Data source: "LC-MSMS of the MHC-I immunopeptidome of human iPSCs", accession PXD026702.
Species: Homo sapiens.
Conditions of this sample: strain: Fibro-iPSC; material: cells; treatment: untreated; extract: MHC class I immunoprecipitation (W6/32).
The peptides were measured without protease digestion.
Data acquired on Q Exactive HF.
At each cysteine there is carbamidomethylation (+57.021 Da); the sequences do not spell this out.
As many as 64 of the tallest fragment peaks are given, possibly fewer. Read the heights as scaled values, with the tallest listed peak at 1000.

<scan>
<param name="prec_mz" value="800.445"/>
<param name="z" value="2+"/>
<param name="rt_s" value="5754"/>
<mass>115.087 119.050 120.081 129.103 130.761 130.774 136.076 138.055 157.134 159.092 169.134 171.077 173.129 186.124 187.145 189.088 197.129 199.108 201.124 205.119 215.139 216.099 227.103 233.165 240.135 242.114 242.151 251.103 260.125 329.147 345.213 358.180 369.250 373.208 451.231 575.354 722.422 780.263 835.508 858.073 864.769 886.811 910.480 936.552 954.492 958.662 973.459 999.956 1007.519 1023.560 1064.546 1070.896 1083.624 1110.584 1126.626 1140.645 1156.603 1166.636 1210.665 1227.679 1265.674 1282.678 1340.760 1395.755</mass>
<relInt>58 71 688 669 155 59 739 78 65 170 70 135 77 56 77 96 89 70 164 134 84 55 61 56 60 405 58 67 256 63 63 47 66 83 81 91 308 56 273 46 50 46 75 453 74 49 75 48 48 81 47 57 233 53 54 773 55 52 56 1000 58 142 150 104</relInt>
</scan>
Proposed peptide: STALSGFTIFRTISV, probability 0.99
Formula: C73H118N18O22; Calculated monoisotopic mass: 1598.8668 Da; Share of listed intensity explained: 59%; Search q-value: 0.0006; Protein: Glutamate-rich WD repeat-containing protein 1 (GRWD1, Q9BQ67); Stretches of unproven order: S1-T2, R11-T12, S14-V15
Fragment ions: Imm-F = 120.081, b2-H2O = 171.077, int(LS-CO) = 173.129, int(TI-CO) = 187.145, b2 = 189.088, int(TI-H2O) = 197.129, int(LS) = 201.124, y2 = 205.119, int(TI) = 215.139, b3-H2O = 242.114, b3 = 260.125, a4 = 345.213, b4 = 373.208, y5 = 575.354, y6 = 722.422, y7 = 835.508, y8 = 936.552, b10-H2O = 1007.519, y9 = 1083.624, y10 = 1140.645, y11 = 1227.679, b12 = 1282.678, y12 = 1340.760